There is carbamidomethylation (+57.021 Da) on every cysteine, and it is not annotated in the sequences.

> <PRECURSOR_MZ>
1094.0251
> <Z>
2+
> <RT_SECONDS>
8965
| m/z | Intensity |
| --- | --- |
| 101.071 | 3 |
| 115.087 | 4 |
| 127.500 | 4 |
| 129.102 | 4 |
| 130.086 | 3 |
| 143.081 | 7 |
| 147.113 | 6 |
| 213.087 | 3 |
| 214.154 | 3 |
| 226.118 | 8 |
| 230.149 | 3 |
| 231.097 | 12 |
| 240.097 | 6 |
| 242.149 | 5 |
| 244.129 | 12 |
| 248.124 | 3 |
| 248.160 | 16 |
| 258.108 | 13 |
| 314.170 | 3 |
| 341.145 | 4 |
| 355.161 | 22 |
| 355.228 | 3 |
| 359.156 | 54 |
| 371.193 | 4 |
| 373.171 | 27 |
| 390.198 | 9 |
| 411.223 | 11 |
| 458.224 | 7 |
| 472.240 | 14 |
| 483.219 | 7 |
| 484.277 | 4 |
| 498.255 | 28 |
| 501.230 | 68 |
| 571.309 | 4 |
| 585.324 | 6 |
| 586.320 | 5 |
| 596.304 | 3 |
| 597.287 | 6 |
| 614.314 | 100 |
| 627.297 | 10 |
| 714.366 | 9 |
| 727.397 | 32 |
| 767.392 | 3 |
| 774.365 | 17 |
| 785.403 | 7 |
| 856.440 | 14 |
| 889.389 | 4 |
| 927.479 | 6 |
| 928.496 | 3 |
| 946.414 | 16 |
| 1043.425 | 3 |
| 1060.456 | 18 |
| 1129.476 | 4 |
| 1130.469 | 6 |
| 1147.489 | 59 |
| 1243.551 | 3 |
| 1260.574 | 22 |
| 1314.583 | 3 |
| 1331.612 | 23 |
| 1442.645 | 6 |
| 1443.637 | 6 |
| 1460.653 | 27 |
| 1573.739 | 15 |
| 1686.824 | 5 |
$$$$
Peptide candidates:
  [+43.0058]-VTEQLIEAISNGDFESYTK [85%]
Modified residues: carbamylation on the N-terminus
Formula: C95H147N23O36
Calculated monoisotopic mass: 2186.0379 Da
Error: -1.0 ppm
Bonds covered: 18 of 18
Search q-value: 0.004
Taxon: Homo sapiens
Residues the ladder does not order: none
Explained peaks:
ion	m/z
Q immonium	101.071
a1	115.087
y1-H2O	129.102
y1-NH3	130.086
b1	143.081
y1	147.113
internal TE-H2O	213.087
internal QL-CO	214.154
b2-H2O	226.118
y2-H2O	230.149
internal TE	231.097
internal EQ-H2O	240.097
internal QL	242.149
b2	244.129
y2	248.160
internal EQ	258.108
internal IEA	314.170
internal TEQ-H2O	341.145
b3-H2O	355.161
internal TEQ	359.156
internal EQL	371.193
b3	373.171
y3	411.223
internal TEQL	472.240
b4-H2O	483.219
internal EQLI	484.277
y4	498.255
b4	501.230
a5	586.320
b5-H2O	596.304
b5-NH3	597.287
b5	614.314
y5	627.297
b6	727.397
y6	774.365
b7	856.440
y7	889.389
b8	927.479
y8	946.414
y9-NH3	1043.425
y9	1060.456
y10-H2O	1129.476
y10-NH3	1130.469
y10	1147.489
y11-NH3	1243.551
y11	1260.574
y12-NH3	1314.583
y12	1331.612
y13-H2O	1442.645
y13-NH3	1443.637
y13	1460.653
y14	1573.739
y15	1686.824

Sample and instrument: The sample was sourced from Homo sapiens. Sample conditions: material: brain; extract: sarkosyl-insoluble fraction; method: label-free LC-MS/MS, Q Exactive Plus. Proteolysis was carried out with trypsin. Fragmentation was done with HCD.